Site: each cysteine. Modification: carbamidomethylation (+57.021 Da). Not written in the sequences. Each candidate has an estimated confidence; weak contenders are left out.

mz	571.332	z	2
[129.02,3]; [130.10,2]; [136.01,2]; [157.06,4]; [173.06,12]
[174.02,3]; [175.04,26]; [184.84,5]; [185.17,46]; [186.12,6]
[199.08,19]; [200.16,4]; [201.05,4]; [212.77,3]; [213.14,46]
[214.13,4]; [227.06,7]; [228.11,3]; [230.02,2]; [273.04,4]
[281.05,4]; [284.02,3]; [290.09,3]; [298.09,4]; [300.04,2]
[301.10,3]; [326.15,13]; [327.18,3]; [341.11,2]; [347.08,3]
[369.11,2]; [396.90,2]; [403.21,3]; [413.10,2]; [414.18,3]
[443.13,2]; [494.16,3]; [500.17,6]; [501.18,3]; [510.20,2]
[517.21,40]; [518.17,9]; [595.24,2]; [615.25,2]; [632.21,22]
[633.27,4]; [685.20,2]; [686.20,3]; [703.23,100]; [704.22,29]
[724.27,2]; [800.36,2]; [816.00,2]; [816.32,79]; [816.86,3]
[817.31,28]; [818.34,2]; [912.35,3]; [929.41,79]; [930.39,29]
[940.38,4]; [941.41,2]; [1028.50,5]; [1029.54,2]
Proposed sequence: LVIIADNLDR
Chance of being right: 0.99
Chemical formula: C50H88N14O16
Matched intensity: 78%
Cleavages seen: 9 of 9
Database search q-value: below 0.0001
Source protein: Uncharacterized protein (Tery_3997, Q10XK4)
Protein's organism: Trichodesmium erythraeum
Measured neutral mass: 1140.649 Da
Order not shown by the fragments: none
What each peak is:
- 703.23: y6
- 816.32: y7
- 929.41: y8
- 213.14: b2
- 185.17: a2
- 517.21: y4
- 930.39: y8+i
- 704.22: y6+i
- 175.04: y1
- 632.21: y5
- 326.15: b3
- 518.17: y4+i
- 500.17: y4-NH3
- 1028.50: y9
- 157.06: y1-H2O
- 298.09: a3
- 273.04: y2-NH3
- 633.27: y5+i
- 290.09: y2
- 686.20: y6-NH3
- 912.35: y8-NH3
- 403.21: y3
- 501.18: y4-NH3+i
- 1029.54: y9+i
- 615.25: y5-NH3
- 685.20: y6-H2O
- 510.20: b5

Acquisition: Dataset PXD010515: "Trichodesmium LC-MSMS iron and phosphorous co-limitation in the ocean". Sample source (organism): Trichodesmium erythraeum IMS101. Sample details: strain: IMS101. Digestion was done with trypsin. Run on Orbitrap Fusion. Fragment tolerance: 0.5 m/z.